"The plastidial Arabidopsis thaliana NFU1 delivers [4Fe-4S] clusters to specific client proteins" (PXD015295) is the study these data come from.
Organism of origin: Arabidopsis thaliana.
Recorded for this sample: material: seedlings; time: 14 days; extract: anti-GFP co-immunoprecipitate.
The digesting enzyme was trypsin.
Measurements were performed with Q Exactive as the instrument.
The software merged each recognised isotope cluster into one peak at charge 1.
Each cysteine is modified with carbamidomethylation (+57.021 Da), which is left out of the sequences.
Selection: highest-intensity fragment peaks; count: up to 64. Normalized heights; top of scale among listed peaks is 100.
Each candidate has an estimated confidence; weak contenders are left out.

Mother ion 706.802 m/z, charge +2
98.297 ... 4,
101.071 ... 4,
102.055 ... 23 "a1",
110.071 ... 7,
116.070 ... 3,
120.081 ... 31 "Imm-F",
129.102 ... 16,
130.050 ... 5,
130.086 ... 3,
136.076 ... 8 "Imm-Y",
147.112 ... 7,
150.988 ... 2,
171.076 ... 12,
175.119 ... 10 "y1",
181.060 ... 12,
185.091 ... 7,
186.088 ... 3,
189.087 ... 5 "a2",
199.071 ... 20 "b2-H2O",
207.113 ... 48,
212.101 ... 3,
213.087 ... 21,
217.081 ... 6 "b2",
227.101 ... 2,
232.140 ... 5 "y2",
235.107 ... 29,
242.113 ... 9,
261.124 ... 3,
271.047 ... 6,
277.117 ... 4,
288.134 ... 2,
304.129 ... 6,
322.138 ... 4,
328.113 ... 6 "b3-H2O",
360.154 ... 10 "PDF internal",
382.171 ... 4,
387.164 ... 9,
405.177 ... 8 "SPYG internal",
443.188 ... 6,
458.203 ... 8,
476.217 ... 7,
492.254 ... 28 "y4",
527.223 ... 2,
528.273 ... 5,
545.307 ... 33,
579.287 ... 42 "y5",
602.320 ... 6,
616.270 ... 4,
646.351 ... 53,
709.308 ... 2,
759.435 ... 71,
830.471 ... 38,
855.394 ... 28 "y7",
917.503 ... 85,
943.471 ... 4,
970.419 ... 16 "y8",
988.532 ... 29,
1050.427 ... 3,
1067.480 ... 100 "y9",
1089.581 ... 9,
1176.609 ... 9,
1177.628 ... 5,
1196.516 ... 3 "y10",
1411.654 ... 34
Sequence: ESEPDFESPYGR
Assignment confidence: 99%
Next best: none close
Chemical formula: C61H85N15O24 | Monoisotopic mass: 1411.5892 Da | Bonds covered: 8 of 11 | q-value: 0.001 | Peptide ends: one end was not made by the enzyme